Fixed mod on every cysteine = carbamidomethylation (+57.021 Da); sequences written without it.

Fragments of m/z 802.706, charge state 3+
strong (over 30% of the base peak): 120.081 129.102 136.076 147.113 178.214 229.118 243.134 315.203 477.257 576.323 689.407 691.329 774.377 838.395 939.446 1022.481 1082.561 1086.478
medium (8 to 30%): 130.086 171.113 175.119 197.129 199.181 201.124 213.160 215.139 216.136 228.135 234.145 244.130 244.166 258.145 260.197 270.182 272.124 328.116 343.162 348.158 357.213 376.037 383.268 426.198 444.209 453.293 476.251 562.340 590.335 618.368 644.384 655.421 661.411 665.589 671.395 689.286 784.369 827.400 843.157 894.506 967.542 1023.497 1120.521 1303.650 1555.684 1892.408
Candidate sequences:
* LDNTFTGIEESLM[Oxidation]TFNDSDLK, probability 99%
Chemical formula: C103H160N24O40S
Theoretical neutral mass: 2405.0944 Da
Ion assignments:
* 120.081 = imm F
* 129.102 = y1-H2O
* 130.086 = y1-NH3
* 147.113 = y1
* 201.124 = a2
* 229.118 = b2
* 260.197 = y2
* 343.162 = b3
* 348.158 = internal SLM[Oxidation]
* 357.213 = y3-H2O
* 426.198 = b4-H2O
* 444.209 = b4
* 691.329 = y6
* 838.395 = y7
* 939.446 = y8
* 1022.481 = y9-CH4SO
* 1023.497 = y9-CH4SO 13C
* 1086.478 = y9
* 1120.521 = b10

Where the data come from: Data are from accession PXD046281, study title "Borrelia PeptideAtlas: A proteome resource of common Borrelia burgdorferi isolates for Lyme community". The sample material stems from Borreliella burgdorferi. Recorded for this sample: run type: fraction series; strain: B31-5A4; extract: total proteome, high pH reversed-phase fractionation; fraction: fraction 14.